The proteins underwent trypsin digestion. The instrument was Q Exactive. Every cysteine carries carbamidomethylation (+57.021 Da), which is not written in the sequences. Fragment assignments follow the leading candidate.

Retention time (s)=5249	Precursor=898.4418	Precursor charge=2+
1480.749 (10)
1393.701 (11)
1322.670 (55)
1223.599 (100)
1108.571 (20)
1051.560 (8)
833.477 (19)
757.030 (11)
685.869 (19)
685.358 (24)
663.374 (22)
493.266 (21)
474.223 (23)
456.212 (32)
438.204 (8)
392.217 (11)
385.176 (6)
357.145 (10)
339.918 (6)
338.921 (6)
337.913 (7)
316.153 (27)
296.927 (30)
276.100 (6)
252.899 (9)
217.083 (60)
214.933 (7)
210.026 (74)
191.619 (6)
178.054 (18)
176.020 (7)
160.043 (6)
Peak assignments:
ion	m/z
y4	392.217
y5 +T	493.266
y7 +GI	663.374
y9 +GL	833.477
y11 +SM	1051.560
y12 +G	1108.571
y13 +N[Deamidated]	1223.599
y14 +V	1322.670
y15 +A	1393.701
y16 +S	1480.749
b2 +SE	217.083
b3 +V	316.153
b5 +SA	474.223
b4-H2O	385.176
b5-H2O	456.212
Putative peptide: SEVSAVN[Deamidated]GSMGLGITSASK
Assignment confidence: 99%
Alternative assignments: none found
Mods: deamidation on N7; Precursor error: +1.2 ppm; Backbone bonds with an ion: 11 of 18; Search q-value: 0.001; Precursor neutral mass: 1794.869 Da; Residues the ladder does not order: S1-E2, S9-M10, G11-L12, G13-I14, S16-K19